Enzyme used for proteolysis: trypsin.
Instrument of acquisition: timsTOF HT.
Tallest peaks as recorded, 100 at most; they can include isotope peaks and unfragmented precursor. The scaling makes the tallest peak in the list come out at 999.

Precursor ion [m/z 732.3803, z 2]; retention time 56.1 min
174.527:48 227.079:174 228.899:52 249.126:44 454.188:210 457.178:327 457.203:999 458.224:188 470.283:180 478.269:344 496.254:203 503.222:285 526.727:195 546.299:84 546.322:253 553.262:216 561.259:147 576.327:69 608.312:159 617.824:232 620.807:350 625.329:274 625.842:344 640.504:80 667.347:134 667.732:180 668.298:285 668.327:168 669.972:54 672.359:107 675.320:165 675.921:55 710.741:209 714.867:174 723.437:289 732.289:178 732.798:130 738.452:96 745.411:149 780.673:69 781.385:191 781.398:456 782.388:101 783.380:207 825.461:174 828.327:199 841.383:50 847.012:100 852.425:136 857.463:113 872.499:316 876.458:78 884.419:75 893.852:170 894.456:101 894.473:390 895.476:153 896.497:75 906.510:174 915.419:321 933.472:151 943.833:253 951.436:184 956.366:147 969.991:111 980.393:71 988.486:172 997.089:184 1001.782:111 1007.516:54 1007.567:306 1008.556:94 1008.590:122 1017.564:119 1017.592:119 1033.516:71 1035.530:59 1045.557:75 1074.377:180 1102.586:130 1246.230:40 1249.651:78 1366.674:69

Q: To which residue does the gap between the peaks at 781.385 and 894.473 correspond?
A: The step is 113.088; leucine or isoleucine (L/I) has residue mass 113.084 and matches it.

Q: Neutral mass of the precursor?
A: Computed: 1462.746 Da. Method: (m/z − 1.00728) × 2.

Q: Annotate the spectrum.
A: 496.25 y3 +YWK, 668.30 y5 +GD, 781.39 y6 +L, 894.47 y7 +I, 1249.65 y10 +NQI, 625.33 y10²⁺, 457.20 b4, 876.46 y7-H2O, 553.26 b5-NH3, 782.39 y6+i, 895.48 y7+i

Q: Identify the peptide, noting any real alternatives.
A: DVNQIILGDYWK - 99%

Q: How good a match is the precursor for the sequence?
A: theoretical_mz=732.3801; error=+0.3 ppm.

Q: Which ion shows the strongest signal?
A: At m/z 457.203: b4, corresponding to the first 4 residues (DVNQ), charge 1+.